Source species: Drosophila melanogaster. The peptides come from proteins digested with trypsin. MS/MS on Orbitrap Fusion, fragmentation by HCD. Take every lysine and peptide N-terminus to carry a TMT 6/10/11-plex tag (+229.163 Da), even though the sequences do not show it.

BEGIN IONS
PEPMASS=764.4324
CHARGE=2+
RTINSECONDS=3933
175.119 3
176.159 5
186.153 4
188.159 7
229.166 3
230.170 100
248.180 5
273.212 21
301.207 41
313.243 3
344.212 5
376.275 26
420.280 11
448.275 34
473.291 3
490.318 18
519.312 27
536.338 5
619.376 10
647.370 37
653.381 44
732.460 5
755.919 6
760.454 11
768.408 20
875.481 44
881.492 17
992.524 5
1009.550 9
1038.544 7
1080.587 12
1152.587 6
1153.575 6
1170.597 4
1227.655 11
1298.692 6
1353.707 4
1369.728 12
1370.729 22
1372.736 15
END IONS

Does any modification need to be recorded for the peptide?
No, none to report.

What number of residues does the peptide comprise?
Residues: 9.

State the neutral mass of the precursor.
1526.850 Da [(m/z − 1.00728) × 2].

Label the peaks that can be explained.
230.170 -> whole tag, 875.481 -> b6, 653.381 -> y3, 301.207 -> b1, 647.370 -> b4, 448.275 -> b2, 519.312 -> b3, 376.275 -> y1, 273.212 -> a1, 768.408 -> y4, 490.318 -> y2, 881.492 -> y5, 1080.587 -> y7, 420.280 -> a2, 1227.655 -> y8, 760.454 -> b5, 619.376 -> a4, 1009.550 -> y6, 1038.544 -> b7, 1152.587 -> b8, 755.919 -> p-NH3^2, 992.524 -> y6-NH3, 732.460 -> a5, 473.291 -> y2-NH3

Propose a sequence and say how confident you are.
AFAQLDYNK (99%)

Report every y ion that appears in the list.
y1, y2, y3, y4, y5, y6, y7 and y8.

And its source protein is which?
Protein HGH1 homolog (CG6073, Q9VBG6), residues 148 to 156.